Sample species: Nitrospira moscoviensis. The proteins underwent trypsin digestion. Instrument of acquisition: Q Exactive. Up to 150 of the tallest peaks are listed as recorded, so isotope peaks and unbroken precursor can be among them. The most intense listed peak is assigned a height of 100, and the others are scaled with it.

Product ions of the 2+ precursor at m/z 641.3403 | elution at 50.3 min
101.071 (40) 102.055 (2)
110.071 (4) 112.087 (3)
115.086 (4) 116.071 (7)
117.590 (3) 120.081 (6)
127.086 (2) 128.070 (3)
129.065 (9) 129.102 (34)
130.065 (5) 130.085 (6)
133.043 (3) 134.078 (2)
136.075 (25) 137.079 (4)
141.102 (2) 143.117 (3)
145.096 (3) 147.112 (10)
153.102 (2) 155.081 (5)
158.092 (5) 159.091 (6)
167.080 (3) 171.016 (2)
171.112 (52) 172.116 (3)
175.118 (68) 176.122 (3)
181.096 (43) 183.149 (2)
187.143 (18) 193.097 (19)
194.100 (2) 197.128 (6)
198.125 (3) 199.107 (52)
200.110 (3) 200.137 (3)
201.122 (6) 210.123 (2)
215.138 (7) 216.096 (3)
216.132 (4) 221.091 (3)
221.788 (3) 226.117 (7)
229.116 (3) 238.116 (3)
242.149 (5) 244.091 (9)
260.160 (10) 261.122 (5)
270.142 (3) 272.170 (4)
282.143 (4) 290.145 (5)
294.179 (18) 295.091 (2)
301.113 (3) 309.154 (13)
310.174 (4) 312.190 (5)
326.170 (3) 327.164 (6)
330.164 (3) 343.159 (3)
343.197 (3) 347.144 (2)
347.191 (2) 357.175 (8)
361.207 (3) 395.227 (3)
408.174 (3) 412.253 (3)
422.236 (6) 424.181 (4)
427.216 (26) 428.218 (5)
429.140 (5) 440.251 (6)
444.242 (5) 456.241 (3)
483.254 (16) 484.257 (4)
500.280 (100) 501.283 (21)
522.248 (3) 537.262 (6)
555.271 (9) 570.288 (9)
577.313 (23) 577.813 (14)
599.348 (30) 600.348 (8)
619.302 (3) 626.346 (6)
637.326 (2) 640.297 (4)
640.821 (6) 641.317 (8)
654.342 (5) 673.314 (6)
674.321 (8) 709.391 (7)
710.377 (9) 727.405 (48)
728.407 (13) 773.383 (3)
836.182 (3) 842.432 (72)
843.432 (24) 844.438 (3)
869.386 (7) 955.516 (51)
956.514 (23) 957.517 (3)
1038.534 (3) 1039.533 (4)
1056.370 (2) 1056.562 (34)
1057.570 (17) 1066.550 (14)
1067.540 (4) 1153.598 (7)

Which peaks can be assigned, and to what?
  175.118 y1
  290.145 y2
  500.280 y4
  599.348 y5
  727.405 y6
  842.432 y7
  955.516 y8
  1056.562 y9
  577.313 y10(2+)
  129.065 b2
  226.117 b3
  327.164 b4
  440.251 b5
  555.271 b6
  158.092 y1-NH3
  483.254 y4-NH3
  709.391 y6-H2O
  710.377 y6-NH3
  1039.533 y9-NH3
  309.154 b4-H2O
  422.236 b5-H2O
  537.262 b6-H2O
  101.071 a2
  198.125 a3
  412.253 a5
  171.112 int PT-CO
  181.096 int PT-H2O
  187.143 int TL-CO
  197.128 int VP
  199.107 int PT
  201.122 int LD-CO
  215.138 int TL
  216.096 int DQ-CO
  229.116 int LD
  244.091 int DQ
  270.142 int APT
  294.179 int PTL-H2O
  312.190 int PTL
  326.170 int PLD
  330.164 int TLD
  343.159 int DQV
  357.175 int LDQ
  427.216 int PTLD
  456.241 int LDQV
  654.342 int PTLDQV
  112.087 imm. R-NH3
  172.116 int PT-CO iso1
  176.122 y1 iso1
  200.110 int PT iso1
  428.218 int PTLD iso1
  484.257 y4-NH3 iso1
  501.283 y4 iso1
  577.813 y10(2+) iso1
  600.348 y5 iso1
  728.407 y6 iso1
  843.432 y7 iso1
  844.438 y7 iso2
  956.514 y8 iso1
  957.517 y8 iso2
  1057.570 y9 iso1

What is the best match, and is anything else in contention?
GAPTLDQVPLDR
ID confidence: 99%

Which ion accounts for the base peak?
m/z 500.280 is identified as y4, representing the last 4 residues (PLDR), charge 1+.

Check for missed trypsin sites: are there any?
Count: 0.

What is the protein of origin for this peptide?
Putative cyclase (NITMOv2_2228, A0A0K2GCQ4), residues 101 to 112.

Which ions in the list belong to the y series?
y1, y2, y4, y5, y6, y7, y8, y9 and y10.